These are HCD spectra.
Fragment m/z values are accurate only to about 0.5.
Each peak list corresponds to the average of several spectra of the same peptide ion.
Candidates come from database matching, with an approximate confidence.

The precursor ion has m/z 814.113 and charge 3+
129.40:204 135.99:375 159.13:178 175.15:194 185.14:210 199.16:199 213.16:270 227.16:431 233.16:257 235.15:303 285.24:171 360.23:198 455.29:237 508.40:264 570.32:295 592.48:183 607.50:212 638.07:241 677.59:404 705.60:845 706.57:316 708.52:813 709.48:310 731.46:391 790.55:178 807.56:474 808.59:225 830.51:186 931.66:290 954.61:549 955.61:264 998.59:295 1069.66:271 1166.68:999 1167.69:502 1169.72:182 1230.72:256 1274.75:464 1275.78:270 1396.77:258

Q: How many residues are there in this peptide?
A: Length: 21 residues.

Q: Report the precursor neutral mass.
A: Mass (neutral) 2439.317 Da, computed as (m/z − 1.00728) × 3.

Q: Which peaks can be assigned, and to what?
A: 175.15 y1 +R, 508.40 y4 +YGI, 607.50 y5 +V, 708.52 y6 +T, 807.56 y7 +V, 954.61 y8 +F, 1069.66 y9 +D, 1166.68 y10 +P, 1396.77 y12 +DD, 285.24 b2 +KR, 592.48 b5 +PPL, 705.60 b6 +I, 931.66 b8 +PE, 1274.75 b11 +IDD, 638.07 b11 2+, 790.55 y7-NH3, 677.59 b12-H2O 2+ or a6, 135.99 imm. Y, 706.57 b6 isotope, 709.48 y6 isotope, 808.59 y7 isotope, 955.61 y8 isotope, 1167.69 y10 isotope, 1275.78 b11 isotope

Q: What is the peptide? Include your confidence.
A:
1) KRPPLIPEIDDPDFVTVYGIR, 99%